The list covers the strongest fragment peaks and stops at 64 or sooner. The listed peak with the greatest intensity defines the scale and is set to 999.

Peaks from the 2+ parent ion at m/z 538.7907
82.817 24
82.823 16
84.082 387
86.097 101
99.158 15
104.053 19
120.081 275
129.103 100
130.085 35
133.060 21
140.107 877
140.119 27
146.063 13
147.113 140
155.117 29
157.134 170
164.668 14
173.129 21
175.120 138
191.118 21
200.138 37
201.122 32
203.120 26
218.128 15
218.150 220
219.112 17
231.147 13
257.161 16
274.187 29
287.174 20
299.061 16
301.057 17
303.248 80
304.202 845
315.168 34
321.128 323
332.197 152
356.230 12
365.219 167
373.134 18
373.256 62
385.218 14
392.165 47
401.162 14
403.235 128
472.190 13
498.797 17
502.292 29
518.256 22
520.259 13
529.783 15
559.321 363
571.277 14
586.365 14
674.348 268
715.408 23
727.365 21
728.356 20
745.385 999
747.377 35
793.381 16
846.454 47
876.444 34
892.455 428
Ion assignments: 175.120 -> y1+ +R, 274.187 -> y2+ +V, 373.256 -> y3+ +V, 559.321 -> y5+ +GE, 674.348 -> y6+ +D, 745.385 -> y7+ +A, 892.455 -> y8+ +F, 332.197 -> b2+ +K(prop)F, 403.235 -> b3+ +A, 257.161 -> y2-NH3+, 356.230 -> y3-NH3+, 728.356 -> y7-NH3+, 315.168 -> b2-NH3+, 157.134 -> a1+, 304.202 -> a2+, 529.783 -> prec-H2O++, 191.118 -> int FA-CO, 219.112 -> int FA, 373.134 -> int ADGE, 120.081 -> immonium F
Best candidate: K(prop)FADGEVVR, probability 90%
PTMs: propionylation on K1
Monoisotopic mass: 1075.5662 Da
Explained intensity: 56%
Bond coverage: 7 of 8
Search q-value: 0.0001
Species: Homo sapiens
Measured neutral mass: 1075.567 Da

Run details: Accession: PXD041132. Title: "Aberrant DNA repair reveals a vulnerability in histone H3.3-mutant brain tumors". The sample was prepared from Homo sapiens. The sample: strain: U2OS; material: cells (histone gel bands from total extract). Digestion protease: trypsin. Instrument: Q Exactive HF (fragmentation by HCD).